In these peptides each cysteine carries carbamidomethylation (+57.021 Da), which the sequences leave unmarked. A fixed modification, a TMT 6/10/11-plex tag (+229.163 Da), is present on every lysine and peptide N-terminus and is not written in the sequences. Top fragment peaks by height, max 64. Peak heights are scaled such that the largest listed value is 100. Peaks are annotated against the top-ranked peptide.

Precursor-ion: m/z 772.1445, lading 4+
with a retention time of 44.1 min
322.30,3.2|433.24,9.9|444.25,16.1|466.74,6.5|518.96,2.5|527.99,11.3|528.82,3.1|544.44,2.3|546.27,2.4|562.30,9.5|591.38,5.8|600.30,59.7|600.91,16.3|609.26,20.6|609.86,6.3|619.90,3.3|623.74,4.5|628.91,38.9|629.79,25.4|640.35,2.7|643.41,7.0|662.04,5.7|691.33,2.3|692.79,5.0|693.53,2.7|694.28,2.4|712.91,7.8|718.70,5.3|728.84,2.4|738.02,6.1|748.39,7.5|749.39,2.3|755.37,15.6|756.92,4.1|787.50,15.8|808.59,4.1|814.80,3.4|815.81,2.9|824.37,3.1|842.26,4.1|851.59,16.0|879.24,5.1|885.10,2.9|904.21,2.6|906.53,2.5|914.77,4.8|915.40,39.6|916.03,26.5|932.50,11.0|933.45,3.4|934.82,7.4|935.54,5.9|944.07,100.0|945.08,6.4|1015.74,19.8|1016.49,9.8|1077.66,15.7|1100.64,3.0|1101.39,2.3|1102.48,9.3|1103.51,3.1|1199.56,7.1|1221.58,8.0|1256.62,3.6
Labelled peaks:
- y(2), 433.24
- y(7)^2, 466.74
- y(3), 562.30
- y(10)^2, 600.30
- b(8)^2, 609.26
- y(11)^2, 628.91
- y(4), 691.33
- y(12)^2, 692.79
- b(10)^2, 694.28
- y(5), 748.39
- y(5)+i, 749.39
- y(14)^2, 756.92
- b(12)^2, 787.50
- b(14)^2, 851.59
- b(15)^2, 915.40
- y(7), 932.50
- y(7)+i, 933.45
- b(16)^2, 944.07
- b(19)^2, 1077.66
- y(9), 1102.48
- y(9)+i, 1103.51
- y(11), 1256.62
Peptide: GESGNKGEP[+15.9949]GSVGAQGPP[+15.9949]GPSGEEGK
Confidence: leaning
Observed mass: 3084.549 Da

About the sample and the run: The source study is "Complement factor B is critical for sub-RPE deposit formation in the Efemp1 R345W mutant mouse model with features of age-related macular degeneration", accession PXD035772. Sample organism: Mus musculus. Digestion of the proteins employed trypsin. Fragmentation was carried out by CID, with Orbitrap Fusion Lumos as the instrument. Fragment tolerance: 0.5 m/z.